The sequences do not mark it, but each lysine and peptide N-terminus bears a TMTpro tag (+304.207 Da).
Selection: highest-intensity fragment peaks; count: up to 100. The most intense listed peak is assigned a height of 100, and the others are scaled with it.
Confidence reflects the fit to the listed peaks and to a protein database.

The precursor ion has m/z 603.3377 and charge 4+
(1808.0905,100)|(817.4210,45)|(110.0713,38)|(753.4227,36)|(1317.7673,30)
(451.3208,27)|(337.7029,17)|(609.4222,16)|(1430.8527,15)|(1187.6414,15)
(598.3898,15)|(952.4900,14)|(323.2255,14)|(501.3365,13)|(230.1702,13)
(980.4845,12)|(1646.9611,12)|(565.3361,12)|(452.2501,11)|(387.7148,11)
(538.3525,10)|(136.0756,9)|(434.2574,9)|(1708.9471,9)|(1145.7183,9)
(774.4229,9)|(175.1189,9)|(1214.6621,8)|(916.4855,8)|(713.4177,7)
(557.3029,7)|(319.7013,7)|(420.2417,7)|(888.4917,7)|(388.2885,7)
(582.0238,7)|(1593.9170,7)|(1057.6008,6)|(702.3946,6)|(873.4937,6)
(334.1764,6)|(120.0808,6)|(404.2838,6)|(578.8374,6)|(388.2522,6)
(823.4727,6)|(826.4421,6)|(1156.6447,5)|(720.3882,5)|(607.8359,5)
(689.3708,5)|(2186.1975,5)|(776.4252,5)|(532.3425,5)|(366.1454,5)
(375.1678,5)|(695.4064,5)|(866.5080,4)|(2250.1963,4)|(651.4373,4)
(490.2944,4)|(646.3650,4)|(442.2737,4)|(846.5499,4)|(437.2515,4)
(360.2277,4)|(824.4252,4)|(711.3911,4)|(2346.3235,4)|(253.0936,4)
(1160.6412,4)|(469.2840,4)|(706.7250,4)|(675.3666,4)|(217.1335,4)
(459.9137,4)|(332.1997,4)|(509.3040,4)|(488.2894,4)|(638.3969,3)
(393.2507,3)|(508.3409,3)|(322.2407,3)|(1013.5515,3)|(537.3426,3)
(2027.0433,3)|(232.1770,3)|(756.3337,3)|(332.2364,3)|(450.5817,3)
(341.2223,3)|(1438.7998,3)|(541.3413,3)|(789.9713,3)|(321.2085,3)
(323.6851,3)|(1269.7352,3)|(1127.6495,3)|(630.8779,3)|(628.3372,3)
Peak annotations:
b4	817.4210
imm H	110.0713
b4-64	753.4227
y6	1317.7673
y1	451.3208
y7	1430.8527
y2	598.3898
a5	952.4900
b2-64	501.3365
b5	980.4845
b2	565.3361
b1	452.2501
imm Y	136.0756
y9	1708.9471
y4	1145.7183
b5-64	916.4855
y3	713.4177
y8	1593.9170
b3	702.3946
int(YIG)	334.1764
imm F	120.0808
int(GDKD)	720.3882
y3-18	695.4064
b3-64	638.3969
a2	537.3426
y5^2	630.8779
Plausible peptides: {"M(ox)LHDYIGDKDFK": "secure, 99%"}
Calculated monoisotopic mass: 2409.3184 Da
Precursor mass error: +1.4 ppm
Cleavages seen: 11 of 11
Protein match: Puromycin-sensitive aminopeptidase (Npepps, Q11011)
Neutral mass: 2409.322 Da
Order not fixed by the main ion series: none

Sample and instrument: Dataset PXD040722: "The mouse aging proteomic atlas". The biological source of the sample is Mus musculus. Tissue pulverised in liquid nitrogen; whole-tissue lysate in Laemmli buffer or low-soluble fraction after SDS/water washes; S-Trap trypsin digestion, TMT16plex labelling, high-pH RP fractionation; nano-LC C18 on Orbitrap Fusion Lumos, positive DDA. Recorded for this sample: strain: C57BL/6J; genotype: wild type; mixed in run: ages 6, 15, 24 and 30 months. Digestion: trypsin. What were the spectra measured on? Orbitrap Fusion Lumos.